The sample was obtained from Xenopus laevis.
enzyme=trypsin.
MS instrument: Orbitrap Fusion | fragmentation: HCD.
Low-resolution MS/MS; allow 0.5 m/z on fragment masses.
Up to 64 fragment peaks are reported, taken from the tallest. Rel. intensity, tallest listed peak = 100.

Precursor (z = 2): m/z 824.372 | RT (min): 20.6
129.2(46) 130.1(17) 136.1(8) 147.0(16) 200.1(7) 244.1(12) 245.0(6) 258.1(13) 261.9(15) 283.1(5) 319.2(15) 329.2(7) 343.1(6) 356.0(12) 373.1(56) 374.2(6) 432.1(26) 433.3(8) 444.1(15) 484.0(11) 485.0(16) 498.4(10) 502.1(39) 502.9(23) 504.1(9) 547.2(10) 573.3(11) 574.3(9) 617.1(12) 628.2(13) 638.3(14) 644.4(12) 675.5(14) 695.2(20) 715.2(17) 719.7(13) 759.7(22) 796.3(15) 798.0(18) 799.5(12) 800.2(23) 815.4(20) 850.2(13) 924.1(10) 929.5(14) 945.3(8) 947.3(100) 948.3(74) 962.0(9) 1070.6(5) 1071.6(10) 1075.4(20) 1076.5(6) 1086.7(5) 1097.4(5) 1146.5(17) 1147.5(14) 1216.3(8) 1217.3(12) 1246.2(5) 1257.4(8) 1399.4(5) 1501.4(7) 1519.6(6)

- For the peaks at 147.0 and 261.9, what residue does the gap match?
  gap=114.9; residue=aspartate (D); residue mass=115.0

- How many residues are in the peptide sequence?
  A total of 15 residues.

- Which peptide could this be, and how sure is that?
  (+42.01)-SDQEAKPSSEDLGDK (confident, 99%)

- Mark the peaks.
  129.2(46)[y1-H2O] 130.1(17)[unassigned] 136.1(8)[unassigned] 147.0(16)[y1] 200.1(7)[unassigned] 244.1(12)[y2-H2O] 245.0(6)[unassigned] 258.1(13)[unassigned] 261.9(15)[y2] 283.1(5)[unassigned] 319.2(15)[y3] 329.2(7)[unassigned] 343.1(6)[unassigned] 356.0(12)[b3-NH3] 373.1(56)[b3] 374.2(6)[b3 isotope] 432.1(26)[y4] 433.3(8)[y4 isotope] 444.1(15)[unassigned] 484.0(11)[b4-H2O] 485.0(16)[b4-NH3] 498.4(10)[unassigned] 502.1(39)[b4] 502.9(23)[unassigned] 504.1(9)[unassigned] 547.2(10)[y5] 573.3(11)[b5] 574.3(9)[unassigned] 617.1(12)[unassigned] 628.2(13)[unassigned] 638.3(14)[y12++] 644.4(12)[unassigned] 675.5(14)[unassigned] 695.2(20)[unassigned] 715.2(17)[unassigned] 719.7(13)[unassigned] 759.7(22)[y14++] 796.3(15)[unassigned] 798.0(18)[b7] 799.5(12)[unassigned] 800.2(23)[unassigned] 815.4(20)[p-H2O++] 850.2(13)[y8] 924.1(10)[unassigned] 929.5(14)[unassigned] 945.3(8)[unassigned] 947.3(100)[y9] 948.3(74)[y9 isotope] 962.0(9)[unassigned] 1070.6(5)[unassigned] 1071.6(10)[unassigned] 1075.4(20)[y10] 1076.5(6)[y10 isotope] 1086.7(5)[unassigned] 1097.4(5)[unassigned] 1146.5(17)[y11] 1147.5(14)[y11 isotope] 1216.3(8)[b11] 1217.3(12)[unassigned] 1246.2(5)[unassigned] 1257.4(8)[y12-H2O] 1399.4(5)[unassigned] 1501.4(7)[b14] 1519.6(6)[unassigned]

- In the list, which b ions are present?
  b3, b4, b5, b7, b11 and b14.

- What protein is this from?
  Small ubiquitin-related modifier 1-A (sumo1-a, O57686), residues 2 to 16 (shared; other genes: 2).